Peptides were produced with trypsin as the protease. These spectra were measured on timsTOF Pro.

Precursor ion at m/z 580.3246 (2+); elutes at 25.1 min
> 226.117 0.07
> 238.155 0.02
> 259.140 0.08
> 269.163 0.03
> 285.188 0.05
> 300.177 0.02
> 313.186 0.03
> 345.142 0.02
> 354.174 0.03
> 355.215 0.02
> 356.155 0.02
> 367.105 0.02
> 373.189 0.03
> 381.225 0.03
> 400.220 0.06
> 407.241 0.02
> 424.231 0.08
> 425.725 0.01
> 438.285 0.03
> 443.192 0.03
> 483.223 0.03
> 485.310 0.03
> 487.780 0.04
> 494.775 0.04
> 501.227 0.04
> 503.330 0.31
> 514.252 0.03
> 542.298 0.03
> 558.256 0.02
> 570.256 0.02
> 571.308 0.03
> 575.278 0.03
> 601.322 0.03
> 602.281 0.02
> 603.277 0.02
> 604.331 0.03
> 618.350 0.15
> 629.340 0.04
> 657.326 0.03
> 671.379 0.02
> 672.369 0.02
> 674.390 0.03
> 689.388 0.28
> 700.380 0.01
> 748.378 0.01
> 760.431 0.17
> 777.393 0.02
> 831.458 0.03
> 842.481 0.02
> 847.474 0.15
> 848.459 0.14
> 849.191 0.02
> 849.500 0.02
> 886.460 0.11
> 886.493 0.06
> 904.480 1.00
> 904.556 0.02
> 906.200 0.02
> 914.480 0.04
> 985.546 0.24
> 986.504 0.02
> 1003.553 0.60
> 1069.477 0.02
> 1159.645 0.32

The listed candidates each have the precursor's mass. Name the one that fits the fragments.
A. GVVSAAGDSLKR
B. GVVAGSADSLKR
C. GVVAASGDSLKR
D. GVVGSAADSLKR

It's D: GVVGSAADSLKR.

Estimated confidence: 99%
Marked peaks:
238.155  b3-H2O
313.186  b4
345.142  SAAD internal
400.220  b5
424.231  y8++
485.310  y4-H2O
503.330  y4
542.298  b7
601.322  y5-NH3
618.350  y5
657.326  b8
671.379  y6-H2O
672.369  y6-NH3
689.388  y6
760.431  y7
847.474  y8
886.460  y9-H2O
904.480  y9
985.546  b11
1003.553  y10
1159.645  precursor